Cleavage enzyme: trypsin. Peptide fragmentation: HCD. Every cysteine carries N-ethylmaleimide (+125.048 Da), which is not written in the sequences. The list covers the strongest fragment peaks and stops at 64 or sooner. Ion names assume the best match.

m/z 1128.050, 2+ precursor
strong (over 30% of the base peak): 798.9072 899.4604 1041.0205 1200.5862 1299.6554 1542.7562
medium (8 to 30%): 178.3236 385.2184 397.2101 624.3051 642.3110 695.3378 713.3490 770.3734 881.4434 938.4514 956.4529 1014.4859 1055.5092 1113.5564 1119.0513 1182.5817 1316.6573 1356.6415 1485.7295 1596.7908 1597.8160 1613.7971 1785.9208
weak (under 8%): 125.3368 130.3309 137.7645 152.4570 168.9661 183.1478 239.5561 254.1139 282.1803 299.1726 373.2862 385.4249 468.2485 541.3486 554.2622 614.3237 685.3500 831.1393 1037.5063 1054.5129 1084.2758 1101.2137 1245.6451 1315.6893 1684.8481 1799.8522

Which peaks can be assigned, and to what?
899.4604 y8+, 1200.5862 y11+, 1542.7562 y14+, 1041.0205 y20++, 1299.6554 y12+, 1014.4859 y9+, 397.2101 PLAD internal, 1613.7971 y15+, 956.4529 b10+, 1119.0513 precursor-H2O++, 1055.5092 b11+, 1485.7295 y13+, 1356.6415 b14+, 938.4514 b10-H2O+, 881.4434 y8-H2O+, 385.2184 y3+, 713.3490 b8+, 1113.5564 y10+, 1182.5817 y11-H2O+, 642.3110 b7+, 624.3051 b7-H2O+, 695.3378 b8-H2O+, 770.3734 b9+, 282.1803 PLA internal, 1799.8522 y17+, 1684.8481 y16+, 614.3237 y5+, 685.3500 a8+, 1037.5063 b11-H2O+, 468.2485 PLADA internal, 254.1139 b3-H2O+

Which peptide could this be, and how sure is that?
* SSPLADAAGWVSVDPSTTQHTK, probability 99%

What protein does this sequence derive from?
Sulfide:quinone oxidoreductase, mitochondrial (AAT19DRAFT_13564, A0A2T0ABX1, Rhodotorula toruloides), residues 299 to 320; number of other genes with the same peptide: 1.

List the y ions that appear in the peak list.
y3, y5, y8, y9, y10, y11, y12, y13, y14, y15, y16, y17 and y20.

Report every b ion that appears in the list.
b7, b8, b9, b10, b11 and b14.